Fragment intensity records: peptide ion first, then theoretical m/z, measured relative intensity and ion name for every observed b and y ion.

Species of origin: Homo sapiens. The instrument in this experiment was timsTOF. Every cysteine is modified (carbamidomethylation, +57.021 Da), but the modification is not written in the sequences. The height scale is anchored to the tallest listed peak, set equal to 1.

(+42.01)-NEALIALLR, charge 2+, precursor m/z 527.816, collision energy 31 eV
[286.103]=0.30 b2
[357.140]=0.13 b3
[401.287]=0.18 y3
[470.225]=0.17 b4
[472.324]=0.44 y4
[583.309]=0.20 b5
[585.408]=0.52 y5
[698.492]=1.00 y6
[767.430]=0.26 b7
[769.529]=0.73 y7
[898.572]=0.13 y8

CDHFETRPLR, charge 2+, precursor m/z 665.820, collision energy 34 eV
[560.192]=1.00 b4
[642.405]=0.77 y5
[771.447]=0.26 y6
[918.516]=0.41 y7
[946.384]=0.59 b7

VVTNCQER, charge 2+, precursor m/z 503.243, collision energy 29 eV
[304.162]=0.67 y2
[432.220]=0.34 y3
[592.251]=1.00 y4
[706.294]=0.45 y5
[807.341]=0.36 y6
[906.410]=0.32 y7

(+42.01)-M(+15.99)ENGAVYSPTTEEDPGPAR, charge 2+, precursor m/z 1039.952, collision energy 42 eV
[400.230]=0.98 y4
[433.139]=0.73 b3
[490.160]=1.00 b4
[497.283]=0.64 y5
[561.197]=0.52 b5
[612.310]=0.50 y6
[660.266]=0.38 b6
[741.353]=0.43 y7
[823.329]=0.84 b7
[870.395]=0.83 y8
[910.361]=0.69 b8
[971.443]=0.41 y9
[1007.414]=0.29 b9
[1169.543]=0.43 y11
[1256.575]=0.51 y12
[1419.639]=0.31 y13
[1518.707]=0.28 y14
[1589.744]=0.35 y15
[1646.766]=0.28 y16

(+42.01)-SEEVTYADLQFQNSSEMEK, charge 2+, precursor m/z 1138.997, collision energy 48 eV
[276.155]=0.50 y2
[388.135]=0.96 b3
[407.196]=0.65 y3
[487.203]=0.65 b4
[536.238]=0.87 y4
[588.251]=0.78 b5
[623.271]=0.64 y5
[710.303]=0.57 y6
[751.314]=1.00 b6
[822.352]=0.92 b7
[824.345]=0.94 y7
[937.379]=0.45 b8
[952.404]=0.29 y8
[1050.463]=0.63 b9
[1099.472]=0.55 y9
[1227.531]=0.36 y10
[1325.590]=0.40 b11
[1340.615]=0.23 y11
[1453.648]=0.40 b12
[1455.642]=0.42 y12
[1526.679]=0.50 y13
[1689.742]=0.40 y14

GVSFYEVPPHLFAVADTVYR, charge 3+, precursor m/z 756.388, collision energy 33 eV
[244.129]=0.19 b3
[391.198]=0.15 b4
[437.251]=0.09 y3
[538.298]=0.23 y4
[554.261]=0.09 b5
[577.814]=0.16 y10++
[646.343]=0.17 y11++
[653.325]=0.13 y5
[683.304]=0.15 b6
[694.870]=0.24 y12++
[724.362]=0.20 y6
[743.396]=1.00 y13++
[782.372]=0.19 b7
[792.930]=0.20 y14++
[823.431]=0.14 y7
[857.452]=0.17 y15++
[894.468]=0.09 y8
[938.983]=0.22 y16++
[1012.517]=0.19 y17++
[1041.536]=0.13 y9
[1056.033]=0.20 y18++
[1154.620]=0.14 y10
[1388.732]=0.07 y12
[1485.785]=0.09 y13

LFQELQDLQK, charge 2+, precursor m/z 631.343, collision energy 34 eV
[261.160]=0.72 b2
[275.171]=0.45 y2
[388.255]=0.63 y3
[389.218]=0.41 b3
[503.282]=0.69 y4
[518.261]=0.46 b4
[631.341]=1.00 y5
[631.345]=0.83 b5
[744.425]=0.82 y6
[759.404]=0.37 b6
[873.468]=0.45 y7
[874.430]=0.47 b7
[987.515]=0.30 b8
[1001.526]=0.53 y8
[1115.573]=0.43 b9
[1148.595]=0.68 y9

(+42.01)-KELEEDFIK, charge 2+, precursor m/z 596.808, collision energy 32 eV
[413.239]=0.61 b3
[522.292]=0.66 y4
[651.335]=0.31 y5
[780.377]=0.56 y6
[786.352]=0.52 b6
[893.461]=0.32 y7
[933.420]=0.32 b7
[1022.504]=1.00 y8
[1046.504]=0.54 b8

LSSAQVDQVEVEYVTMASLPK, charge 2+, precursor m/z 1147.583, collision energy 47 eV
[244.166]=0.77 y2
[444.282]=0.60 y4
[515.319]=0.24 y5
[586.320]=0.48 b6
[701.346]=0.37 b7
[747.407]=0.65 y7
[928.473]=0.46 b9
[1009.539]=0.27 y9
[1057.516]=1.00 b10
[1138.581]=0.66 y10
[1156.584]=0.43 b11
[1237.650]=0.30 y11
[1366.692]=0.38 y12
[1448.690]=0.83 b13

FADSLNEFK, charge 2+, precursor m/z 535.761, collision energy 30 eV
[219.113]=0.19 b2
[294.181]=0.23 y2
[334.140]=0.33 b3
[421.172]=0.20 b4
[423.224]=0.36 y3
[537.267]=0.22 y4
[650.351]=0.18 y5
[737.383]=0.17 y6
[777.341]=0.13 b7
[852.410]=1.00 y7
[923.447]=0.69 y8

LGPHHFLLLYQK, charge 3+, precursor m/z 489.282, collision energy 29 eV
[275.171]=0.47 y2
[345.180]=0.49 b6++
[389.247]=0.49 y6++
[401.722]=0.69 b7++
[405.224]=0.40 b4
[438.235]=0.60 y3
[458.264]=0.52 b8++
[514.806]=0.69 b9++
[531.311]=0.54 y8++
[542.283]=0.22 b5
[551.319]=0.75 y4
[599.840]=0.35 y9++
[648.367]=0.69 y10++
[660.367]=0.27 b11++
[664.403]=0.98 y5
[676.877]=0.76 y11++
[689.352]=1.00 b6
[777.487]=0.28 y6
[802.436]=0.41 b7
[915.520]=0.76 b8
[924.555]=0.31 y7
[1028.604]=0.35 b9
[1061.614]=0.20 y8
[1191.667]=0.20 b10

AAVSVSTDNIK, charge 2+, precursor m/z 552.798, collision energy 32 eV
[242.150]=0.43 b3
[260.197]=0.39 y2
[329.182]=0.50 b4
[374.240]=0.37 y3
[489.267]=0.24 y4
[515.282]=0.23 b6
[590.314]=0.29 y5
[677.346]=0.30 y6
[776.415]=0.29 y7
[845.400]=0.21 b9
[863.447]=1.00 y8
[958.484]=0.21 b10
[962.515]=0.33 y9

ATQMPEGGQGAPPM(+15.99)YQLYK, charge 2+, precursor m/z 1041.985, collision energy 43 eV
[301.151]=0.47 b3
[310.176]=1.00 y2
[423.260]=0.51 y3
[432.191]=0.51 b4
[529.244]=0.72 b5
[658.286]=0.32 b6
[1028.447]=0.68 b11
[1055.523]=0.56 y8
[1222.552]=0.23 b13
[1311.640]=0.23 y11
[1660.709]=0.27 b16